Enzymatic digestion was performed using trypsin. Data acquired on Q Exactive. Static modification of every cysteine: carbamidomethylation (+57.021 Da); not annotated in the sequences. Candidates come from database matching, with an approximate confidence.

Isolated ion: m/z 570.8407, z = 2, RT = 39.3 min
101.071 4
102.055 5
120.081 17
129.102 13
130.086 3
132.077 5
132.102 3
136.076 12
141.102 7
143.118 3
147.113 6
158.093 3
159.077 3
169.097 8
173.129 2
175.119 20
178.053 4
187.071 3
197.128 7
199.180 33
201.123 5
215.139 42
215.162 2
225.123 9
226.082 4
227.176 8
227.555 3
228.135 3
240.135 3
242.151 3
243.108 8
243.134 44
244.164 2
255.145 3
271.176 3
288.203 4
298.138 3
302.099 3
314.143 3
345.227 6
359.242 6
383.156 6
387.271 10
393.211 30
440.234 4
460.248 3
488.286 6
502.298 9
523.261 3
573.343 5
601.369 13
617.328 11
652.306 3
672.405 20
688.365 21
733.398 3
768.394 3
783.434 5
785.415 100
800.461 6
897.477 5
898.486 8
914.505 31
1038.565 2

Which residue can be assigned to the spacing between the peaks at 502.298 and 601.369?
The gap comes to 99.071. The residue that fits is valine (V), residue mass 99.068.

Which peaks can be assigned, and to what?
175.119 = y1; 288.203 = y2; 387.271 = y3; 502.298 = y4; 601.369 = y5; 672.405 = y6; 800.461 = y7; 914.505 = y8; 227.176 = b2; 158.093 = y1-NH3; 271.176 = y2-NH3; 783.434 = y7-NH3; 897.477 = y8-NH3; 199.180 = a2; 314.143 = internal-NQA; 101.071 = imm(Q)

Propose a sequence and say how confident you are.
LINQAVDVLR, 99%

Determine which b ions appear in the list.
b2.